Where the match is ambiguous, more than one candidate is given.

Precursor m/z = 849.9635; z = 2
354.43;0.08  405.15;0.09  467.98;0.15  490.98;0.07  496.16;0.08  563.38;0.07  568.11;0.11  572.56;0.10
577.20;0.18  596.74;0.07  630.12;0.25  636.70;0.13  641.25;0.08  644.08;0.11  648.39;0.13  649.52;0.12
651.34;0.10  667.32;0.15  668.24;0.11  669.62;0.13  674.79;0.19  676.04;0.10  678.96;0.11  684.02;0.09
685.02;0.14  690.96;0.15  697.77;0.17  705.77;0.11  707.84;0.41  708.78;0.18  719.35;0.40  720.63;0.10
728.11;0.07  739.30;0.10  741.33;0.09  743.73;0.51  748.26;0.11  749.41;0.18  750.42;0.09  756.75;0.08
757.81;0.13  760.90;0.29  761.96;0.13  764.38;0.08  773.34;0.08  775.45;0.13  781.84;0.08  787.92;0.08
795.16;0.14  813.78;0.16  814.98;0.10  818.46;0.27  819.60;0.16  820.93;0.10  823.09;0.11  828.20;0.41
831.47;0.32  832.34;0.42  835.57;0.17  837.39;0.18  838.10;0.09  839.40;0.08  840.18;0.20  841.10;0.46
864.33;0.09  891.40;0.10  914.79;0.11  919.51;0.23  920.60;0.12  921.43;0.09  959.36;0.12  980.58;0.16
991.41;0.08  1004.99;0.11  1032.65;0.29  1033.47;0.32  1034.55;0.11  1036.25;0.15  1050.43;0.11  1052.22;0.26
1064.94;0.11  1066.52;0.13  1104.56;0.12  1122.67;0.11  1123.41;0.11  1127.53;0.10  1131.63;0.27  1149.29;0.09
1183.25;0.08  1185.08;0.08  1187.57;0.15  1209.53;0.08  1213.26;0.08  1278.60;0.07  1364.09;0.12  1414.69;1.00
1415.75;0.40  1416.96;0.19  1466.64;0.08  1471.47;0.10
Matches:
* NVAPWVLTVAASSIDR [99%]
Elemental formula: C76H123N21O23; Calculated mass: 1697.9101 Da; Precursor mass error: +1.4 ppm; Intensity explained: 34%; Backbone bonds with an ion: 10 of 15; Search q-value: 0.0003; Protein's organism: Ceratopteris richardii; Stretches of unproven order: N1-V2, P4-W5, S13-R16
Identified fragments: 1414.69 is y13, 743.73 is y14^2+, 841.10 is precursor-H2O^2+, 707.84 is y13^2+, 1415.75 is y13 iso1, 719.35 is y7, 1032.65 is y10, 1131.63 is y11, 818.46 is y8, 919.51 is y9, 577.20 is y5, 980.58 is b9, 819.60 is y8 iso1, 667.32 is b6, 648.39 is y6, 920.60 is y9 iso1, 1104.56 is b11-H2O, 1122.67 is b11, 1209.53 is b12, 1278.60 is b13-H2O

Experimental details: Origin (species): Ceratopteris richardii. Sample details: run type: fraction series; material: frond extract; extract: native extract, size exclusion chromatography. Peptides were produced with trypsin as the protease. Source instrument: Orbitrap Fusion. Fragments were measured at unit resolution, so match them within 0.5 m/z.